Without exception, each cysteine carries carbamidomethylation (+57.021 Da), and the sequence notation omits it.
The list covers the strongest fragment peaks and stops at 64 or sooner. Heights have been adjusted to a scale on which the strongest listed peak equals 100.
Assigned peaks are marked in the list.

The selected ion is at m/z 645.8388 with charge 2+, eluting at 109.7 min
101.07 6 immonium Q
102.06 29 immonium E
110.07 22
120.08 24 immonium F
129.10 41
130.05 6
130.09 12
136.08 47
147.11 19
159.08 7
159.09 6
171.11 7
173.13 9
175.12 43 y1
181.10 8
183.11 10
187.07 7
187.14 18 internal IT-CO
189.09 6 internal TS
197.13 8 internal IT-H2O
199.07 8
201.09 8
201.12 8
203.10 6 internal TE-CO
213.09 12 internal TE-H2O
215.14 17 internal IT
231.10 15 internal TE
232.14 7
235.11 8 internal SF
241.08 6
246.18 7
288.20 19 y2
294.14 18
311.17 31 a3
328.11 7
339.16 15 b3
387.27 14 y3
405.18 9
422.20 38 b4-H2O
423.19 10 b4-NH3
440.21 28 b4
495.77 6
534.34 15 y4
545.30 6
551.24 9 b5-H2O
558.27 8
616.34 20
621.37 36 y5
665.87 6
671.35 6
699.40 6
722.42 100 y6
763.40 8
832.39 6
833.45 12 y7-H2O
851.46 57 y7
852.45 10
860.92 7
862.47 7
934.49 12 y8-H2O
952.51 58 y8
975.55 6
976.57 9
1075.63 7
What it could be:
  (-17.03)-QNITETSFVLR [very strong]
Modifications: cyclisation to pyroglutamate on the N-terminus; Monoisotopic mass: 1289.6616 Da; Precursor error: +1.1 ppm; Cleavages seen: 8 of 10; Source protein: Syntaxin-binding protein 5 (Stxbp5, Q8K400); Residues: 938-948; Taxon: Mus musculus; Observed mass: 1289.663 Da

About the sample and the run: Species sampled: Mus musculus. Proteolysis: trypsin.